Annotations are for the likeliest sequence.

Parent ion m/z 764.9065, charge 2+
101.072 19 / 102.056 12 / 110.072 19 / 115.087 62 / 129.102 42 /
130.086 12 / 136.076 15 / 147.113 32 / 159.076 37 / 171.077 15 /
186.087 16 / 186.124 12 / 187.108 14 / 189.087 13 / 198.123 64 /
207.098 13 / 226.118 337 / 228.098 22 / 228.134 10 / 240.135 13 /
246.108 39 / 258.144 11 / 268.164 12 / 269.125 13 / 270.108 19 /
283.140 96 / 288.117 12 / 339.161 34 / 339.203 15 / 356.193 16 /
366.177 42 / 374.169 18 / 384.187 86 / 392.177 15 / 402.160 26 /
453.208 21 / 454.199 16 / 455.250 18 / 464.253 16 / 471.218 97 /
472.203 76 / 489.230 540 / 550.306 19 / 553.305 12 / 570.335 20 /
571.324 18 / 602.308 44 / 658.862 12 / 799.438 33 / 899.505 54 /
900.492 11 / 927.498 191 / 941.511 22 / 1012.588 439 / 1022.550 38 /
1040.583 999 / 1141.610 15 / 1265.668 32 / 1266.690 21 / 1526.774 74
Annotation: y2 (207.098); y4 (392.177); y5 (489.230); y6 (602.308); b2 (187.108); b5 (570.335); b7 (799.438); b9 (927.498); b9^2+ (464.253); b10 (1040.583); y2-H2O (189.087); y3-H2O (246.108); y4-H2O (374.169); y5-H2O (471.218); y5-NH3 (472.203); b3-H2O (268.164); b5-NH3 (553.305); b9-H2O^2+ (455.250); a9 (899.505); a10 (1012.588); GT internal (159.076); QG internal (186.087); PQ-CO internal (198.123); PQ internal (226.118); VQ internal (228.134); PQG internal (283.140); LPQ internal (339.203); PQGT internal (384.187); immonium Q (101.072)
Sequences that fit:
- VSVQRTQGALPQGTS - 0.99
Theoretical neutral mass: 1527.8005 Da
Precursor mass error: -1.4 ppm
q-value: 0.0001

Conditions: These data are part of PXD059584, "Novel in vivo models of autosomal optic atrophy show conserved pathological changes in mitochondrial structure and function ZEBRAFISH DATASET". This sample is of Danio rerio origin. Recorded for this sample: material: larval heads. Proteins were cut into peptides with trypsin. What were the spectra measured on? Q Exactive. The software merged each recognised isotope cluster into one peak at charge 1.